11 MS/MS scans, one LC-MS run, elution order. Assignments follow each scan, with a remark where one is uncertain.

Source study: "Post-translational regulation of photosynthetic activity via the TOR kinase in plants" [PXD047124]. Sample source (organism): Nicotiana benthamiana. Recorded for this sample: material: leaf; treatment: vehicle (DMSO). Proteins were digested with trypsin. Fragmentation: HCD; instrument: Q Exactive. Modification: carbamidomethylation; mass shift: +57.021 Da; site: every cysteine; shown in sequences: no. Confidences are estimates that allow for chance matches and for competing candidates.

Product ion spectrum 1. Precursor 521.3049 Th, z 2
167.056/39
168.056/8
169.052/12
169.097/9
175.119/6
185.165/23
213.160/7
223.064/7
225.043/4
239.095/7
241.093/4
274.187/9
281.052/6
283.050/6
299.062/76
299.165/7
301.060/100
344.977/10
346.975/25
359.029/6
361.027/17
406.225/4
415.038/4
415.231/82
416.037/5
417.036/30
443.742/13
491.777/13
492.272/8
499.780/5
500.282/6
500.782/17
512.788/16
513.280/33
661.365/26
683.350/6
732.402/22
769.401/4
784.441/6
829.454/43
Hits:
#1 VIPAGSAGGGKK [65%]
Ions assigned: y8 = 661.365, y9 = 732.402, y10 = 829.454, y10^2+ = 415.231, b2 = 213.160, y6-NH3 = 500.282, y10-H2O^2+ = 406.225, a2 = 185.165

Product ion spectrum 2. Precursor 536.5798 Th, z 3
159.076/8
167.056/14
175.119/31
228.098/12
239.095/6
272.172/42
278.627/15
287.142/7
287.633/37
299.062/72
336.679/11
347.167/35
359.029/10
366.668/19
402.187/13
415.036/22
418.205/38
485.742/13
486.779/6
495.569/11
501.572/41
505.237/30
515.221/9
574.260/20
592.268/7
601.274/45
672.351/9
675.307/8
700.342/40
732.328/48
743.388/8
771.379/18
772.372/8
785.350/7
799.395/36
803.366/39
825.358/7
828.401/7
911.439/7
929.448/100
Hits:
#1 DLMVDASPIMCEAR [45%]
Ions assigned: y1 = 175.119, b5 = 574.260, b7 = 732.328

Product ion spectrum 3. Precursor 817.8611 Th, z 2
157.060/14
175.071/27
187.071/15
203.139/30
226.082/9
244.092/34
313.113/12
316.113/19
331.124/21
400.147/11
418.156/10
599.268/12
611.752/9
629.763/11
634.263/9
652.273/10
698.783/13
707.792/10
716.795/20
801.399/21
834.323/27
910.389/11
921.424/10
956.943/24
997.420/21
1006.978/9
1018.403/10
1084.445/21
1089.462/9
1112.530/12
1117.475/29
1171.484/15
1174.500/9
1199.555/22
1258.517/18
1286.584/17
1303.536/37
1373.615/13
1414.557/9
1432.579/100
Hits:
#1 SSSSSMM[+15.9949]SLSPSFQR [80%]
#2 SSSSSM[+15.9949]MSLSPSFQR [10%]
The peaks do not settle the modification site.
Ions assigned under the best match: y10 = 1199.555, y11 = 1286.584, y12 = 1373.615, b2 = 175.071, b2-H2O = 157.060, b3-H2O = 244.092, b4-H2O = 331.124, b5-H2O = 418.156

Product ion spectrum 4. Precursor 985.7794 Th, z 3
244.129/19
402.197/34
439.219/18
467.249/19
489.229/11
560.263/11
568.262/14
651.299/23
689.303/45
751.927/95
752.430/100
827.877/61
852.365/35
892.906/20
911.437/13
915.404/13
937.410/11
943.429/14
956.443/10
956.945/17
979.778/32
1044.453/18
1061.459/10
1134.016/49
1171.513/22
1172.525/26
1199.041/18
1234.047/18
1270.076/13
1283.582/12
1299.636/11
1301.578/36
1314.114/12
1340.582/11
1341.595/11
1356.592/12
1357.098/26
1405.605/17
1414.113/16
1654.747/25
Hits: unidentified

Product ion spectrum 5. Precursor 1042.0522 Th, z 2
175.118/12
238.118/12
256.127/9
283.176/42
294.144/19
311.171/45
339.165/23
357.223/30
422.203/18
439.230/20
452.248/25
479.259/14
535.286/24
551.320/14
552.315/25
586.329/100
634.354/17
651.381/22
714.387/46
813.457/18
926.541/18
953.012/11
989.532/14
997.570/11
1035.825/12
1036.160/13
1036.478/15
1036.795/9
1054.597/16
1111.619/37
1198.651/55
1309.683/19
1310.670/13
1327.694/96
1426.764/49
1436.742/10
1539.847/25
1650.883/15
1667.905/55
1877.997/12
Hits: unidentified

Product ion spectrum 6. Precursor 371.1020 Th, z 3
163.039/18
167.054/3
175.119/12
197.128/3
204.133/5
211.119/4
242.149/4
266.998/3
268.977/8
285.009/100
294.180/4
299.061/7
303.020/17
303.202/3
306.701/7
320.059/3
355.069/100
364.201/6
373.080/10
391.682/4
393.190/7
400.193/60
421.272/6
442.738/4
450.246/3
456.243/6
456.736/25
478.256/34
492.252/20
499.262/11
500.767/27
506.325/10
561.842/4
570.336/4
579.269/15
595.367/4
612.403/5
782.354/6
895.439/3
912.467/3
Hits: not identified

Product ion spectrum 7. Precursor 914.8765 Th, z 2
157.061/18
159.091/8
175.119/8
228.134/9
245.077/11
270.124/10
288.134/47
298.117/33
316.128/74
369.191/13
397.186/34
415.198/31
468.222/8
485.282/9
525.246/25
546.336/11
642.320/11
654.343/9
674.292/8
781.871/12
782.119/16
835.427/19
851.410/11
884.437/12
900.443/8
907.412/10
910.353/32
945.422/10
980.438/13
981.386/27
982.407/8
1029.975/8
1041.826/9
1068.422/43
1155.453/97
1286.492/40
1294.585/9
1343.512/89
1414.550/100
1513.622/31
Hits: unknown

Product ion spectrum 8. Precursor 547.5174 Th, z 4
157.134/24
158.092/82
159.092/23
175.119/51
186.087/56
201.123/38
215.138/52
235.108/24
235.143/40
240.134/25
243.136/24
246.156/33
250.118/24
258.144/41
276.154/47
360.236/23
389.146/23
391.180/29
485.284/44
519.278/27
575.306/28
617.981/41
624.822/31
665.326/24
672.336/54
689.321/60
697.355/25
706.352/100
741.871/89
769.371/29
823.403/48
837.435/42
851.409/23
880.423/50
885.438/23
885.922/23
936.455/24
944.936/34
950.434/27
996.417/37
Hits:
#1 NALENYAYNMRNTIKDEK [99%]
Ions assigned: y2 = 276.154, y3 = 391.180, y4 = 519.278, y10^2+ = 624.822, y11^2+ = 706.352, y12^2+ = 741.871, y13^2+ = 823.403, y14^2+ = 880.423, y15^2+ = 944.936, b2 = 186.087, y2-H2O = 258.144, y11-H2O^2+ = 697.355, a2 = 158.092, int. TI = 215.138, int. YA = 235.108, int. LE = 243.136, int. RNTI = 485.284

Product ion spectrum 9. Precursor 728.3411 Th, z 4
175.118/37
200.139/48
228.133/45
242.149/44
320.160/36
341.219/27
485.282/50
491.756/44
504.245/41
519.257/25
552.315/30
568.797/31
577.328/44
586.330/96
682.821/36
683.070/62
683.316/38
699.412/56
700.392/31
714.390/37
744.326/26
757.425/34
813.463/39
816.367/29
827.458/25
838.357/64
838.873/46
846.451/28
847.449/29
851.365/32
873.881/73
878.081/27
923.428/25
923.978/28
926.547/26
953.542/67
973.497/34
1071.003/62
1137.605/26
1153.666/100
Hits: not identified

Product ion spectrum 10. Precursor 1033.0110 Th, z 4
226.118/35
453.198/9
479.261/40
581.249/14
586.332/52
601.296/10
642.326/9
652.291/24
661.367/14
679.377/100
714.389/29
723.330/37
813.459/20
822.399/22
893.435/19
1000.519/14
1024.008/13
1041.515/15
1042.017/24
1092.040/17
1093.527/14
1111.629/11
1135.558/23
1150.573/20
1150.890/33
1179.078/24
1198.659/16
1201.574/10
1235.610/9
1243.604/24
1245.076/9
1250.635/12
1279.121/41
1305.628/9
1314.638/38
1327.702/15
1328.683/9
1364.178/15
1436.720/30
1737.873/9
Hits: no confident match

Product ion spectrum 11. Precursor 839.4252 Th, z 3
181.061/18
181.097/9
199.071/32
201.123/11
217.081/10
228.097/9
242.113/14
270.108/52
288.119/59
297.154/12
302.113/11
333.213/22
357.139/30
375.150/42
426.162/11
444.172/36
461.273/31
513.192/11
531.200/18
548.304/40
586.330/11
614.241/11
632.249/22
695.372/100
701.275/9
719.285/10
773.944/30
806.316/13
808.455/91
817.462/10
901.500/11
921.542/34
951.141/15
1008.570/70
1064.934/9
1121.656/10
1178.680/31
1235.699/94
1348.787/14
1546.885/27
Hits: unassigned